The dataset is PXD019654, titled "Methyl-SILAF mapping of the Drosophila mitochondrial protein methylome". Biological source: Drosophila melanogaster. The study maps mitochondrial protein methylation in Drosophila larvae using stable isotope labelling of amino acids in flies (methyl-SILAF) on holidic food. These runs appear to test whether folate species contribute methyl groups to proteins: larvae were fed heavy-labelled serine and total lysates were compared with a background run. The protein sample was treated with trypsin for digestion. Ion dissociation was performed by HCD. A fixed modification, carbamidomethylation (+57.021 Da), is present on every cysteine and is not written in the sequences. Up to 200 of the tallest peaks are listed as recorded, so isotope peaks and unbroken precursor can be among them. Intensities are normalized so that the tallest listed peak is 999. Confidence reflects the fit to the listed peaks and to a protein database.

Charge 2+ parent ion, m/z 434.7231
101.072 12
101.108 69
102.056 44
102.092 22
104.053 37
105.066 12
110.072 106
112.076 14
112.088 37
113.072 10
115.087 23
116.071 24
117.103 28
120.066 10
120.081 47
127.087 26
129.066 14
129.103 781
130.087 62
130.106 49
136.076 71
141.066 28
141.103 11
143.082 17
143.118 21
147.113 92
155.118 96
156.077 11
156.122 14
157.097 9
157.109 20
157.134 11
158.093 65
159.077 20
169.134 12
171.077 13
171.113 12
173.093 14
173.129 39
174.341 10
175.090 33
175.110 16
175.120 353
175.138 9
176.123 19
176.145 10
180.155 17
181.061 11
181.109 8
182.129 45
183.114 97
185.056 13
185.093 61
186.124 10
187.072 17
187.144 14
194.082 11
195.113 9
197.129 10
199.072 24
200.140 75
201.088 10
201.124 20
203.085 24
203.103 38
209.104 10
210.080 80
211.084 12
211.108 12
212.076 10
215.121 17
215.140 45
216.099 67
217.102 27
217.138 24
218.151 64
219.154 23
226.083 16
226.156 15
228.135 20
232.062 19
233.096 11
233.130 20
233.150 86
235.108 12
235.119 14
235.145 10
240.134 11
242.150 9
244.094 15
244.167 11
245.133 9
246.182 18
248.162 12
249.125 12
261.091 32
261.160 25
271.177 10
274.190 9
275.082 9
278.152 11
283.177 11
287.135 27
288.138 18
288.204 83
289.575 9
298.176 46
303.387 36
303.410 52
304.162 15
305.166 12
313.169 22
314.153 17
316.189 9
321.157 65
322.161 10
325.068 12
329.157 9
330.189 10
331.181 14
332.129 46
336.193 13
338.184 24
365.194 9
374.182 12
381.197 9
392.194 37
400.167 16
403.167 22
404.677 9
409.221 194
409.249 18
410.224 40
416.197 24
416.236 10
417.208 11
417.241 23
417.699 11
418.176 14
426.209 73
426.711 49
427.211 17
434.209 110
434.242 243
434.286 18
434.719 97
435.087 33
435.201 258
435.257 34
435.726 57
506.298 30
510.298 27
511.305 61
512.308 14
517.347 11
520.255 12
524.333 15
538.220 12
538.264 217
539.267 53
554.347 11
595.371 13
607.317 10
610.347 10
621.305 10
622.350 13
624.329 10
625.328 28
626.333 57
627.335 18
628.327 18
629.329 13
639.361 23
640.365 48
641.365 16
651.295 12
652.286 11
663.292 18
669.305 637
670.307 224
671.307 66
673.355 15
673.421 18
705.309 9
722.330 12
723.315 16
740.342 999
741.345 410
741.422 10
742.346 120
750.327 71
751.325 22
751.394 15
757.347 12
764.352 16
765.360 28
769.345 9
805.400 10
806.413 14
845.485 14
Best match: KAMEAYR
P(correct): 99%
Chemical formula: C37H61N11O11S | Explained intensity: 49% | Bond coverage: 6 of 6 | Species: Drosophila melanogaster | Measured neutral mass: 867.432 Da
Peak labels: 740.34 (y6) | 669.31 (y5) | 741.35 (y6 M+1) | 175.12 (y1) | 670.31 (y5 M+1) | 538.26 (y4) | 409.22 (y3) | 742.35 (y6 M+2) | 183.11 (b2-NH3) | 434.72 (precursor^2) | 200.14 (b2) | 426.21 (precursor-NH3^2) | 136.08 (imm Y) | 101.11 (a1) | 671.31 (y5 M+2) | 321.16 (y2-NH3) | 158.09 (y1-NH3) | 539.27 (y4 M+1) | 426.71 (precursor-NH3^2 M+1) | 332.13 (AME internal) | 182.13 (b2-H2O) | 102.06 (imm E) | 410.22 (y3 M+1) | 104.05 (imm M) | 112.09 (imm R-NH3) | 392.19 (y3-NH3) | 175.09 (AM-CO internal) | 261.09 (ME internal) | 338.18 (y2) | 203.09 (AM internal) | 403.17 (AMEA internal) | 313.17 (b3-H2O) | 157.11 (y1-H2O) | 176.12 (y1 M+1) | 314.15 (b3-NH3) | 427.21 (precursor-NH3^2 M+2) | 723.32 (y6-NH3) | 331.18 (b3) | 173.09 (EA-CO internal) | 722.33 (y6-H2O) | 520.26 (y4-H2O) | 235.11 (AY internal) | 651.30 (y5-H2O) | 233.10 (ME-CO internal) | 322.16 (y2-NH3 M+1) | 201.09 (EA internal)